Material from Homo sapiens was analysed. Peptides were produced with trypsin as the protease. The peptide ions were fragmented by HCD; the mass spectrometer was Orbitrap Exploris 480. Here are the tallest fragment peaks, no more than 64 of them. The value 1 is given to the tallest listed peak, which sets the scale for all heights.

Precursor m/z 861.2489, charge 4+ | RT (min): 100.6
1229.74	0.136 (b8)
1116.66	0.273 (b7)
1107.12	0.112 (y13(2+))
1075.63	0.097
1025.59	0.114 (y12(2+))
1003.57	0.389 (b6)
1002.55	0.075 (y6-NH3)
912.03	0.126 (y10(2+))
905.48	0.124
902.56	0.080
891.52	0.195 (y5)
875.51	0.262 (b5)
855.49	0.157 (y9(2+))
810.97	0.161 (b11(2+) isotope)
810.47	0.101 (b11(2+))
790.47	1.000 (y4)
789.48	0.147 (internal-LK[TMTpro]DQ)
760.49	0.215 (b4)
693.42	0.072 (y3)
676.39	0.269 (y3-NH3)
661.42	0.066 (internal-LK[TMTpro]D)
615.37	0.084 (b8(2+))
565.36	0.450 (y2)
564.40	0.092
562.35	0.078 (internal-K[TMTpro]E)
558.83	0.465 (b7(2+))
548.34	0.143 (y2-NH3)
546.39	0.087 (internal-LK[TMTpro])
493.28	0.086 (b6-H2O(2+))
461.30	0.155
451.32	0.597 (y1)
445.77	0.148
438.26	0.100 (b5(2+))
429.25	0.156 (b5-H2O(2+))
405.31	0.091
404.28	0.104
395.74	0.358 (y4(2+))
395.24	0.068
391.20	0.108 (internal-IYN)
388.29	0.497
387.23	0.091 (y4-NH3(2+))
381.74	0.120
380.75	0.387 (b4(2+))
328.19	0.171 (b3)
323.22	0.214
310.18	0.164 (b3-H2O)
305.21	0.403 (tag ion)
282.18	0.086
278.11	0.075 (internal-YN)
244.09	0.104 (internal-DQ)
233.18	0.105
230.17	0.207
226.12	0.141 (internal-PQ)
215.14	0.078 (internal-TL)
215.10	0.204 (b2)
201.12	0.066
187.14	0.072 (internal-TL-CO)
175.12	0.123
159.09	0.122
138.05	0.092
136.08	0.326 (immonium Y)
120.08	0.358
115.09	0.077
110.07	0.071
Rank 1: [Acetyl]-ATLK[TMTpro]DQLIYNLLK[TMTpro]EEQTPQNK[TMTpro] 0.99
Mods: acetylation on the N-terminus, a TMTpro tag on K4, a TMTpro tag on K13 and a TMTpro tag on K21
Molecular formula: C136[13C]21H260N32[15N]6O46
Monoisotopic mass: 3440.9701 Da
Mass error: -1.0 ppm
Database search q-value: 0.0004
Measured neutral mass: 3440.966 Da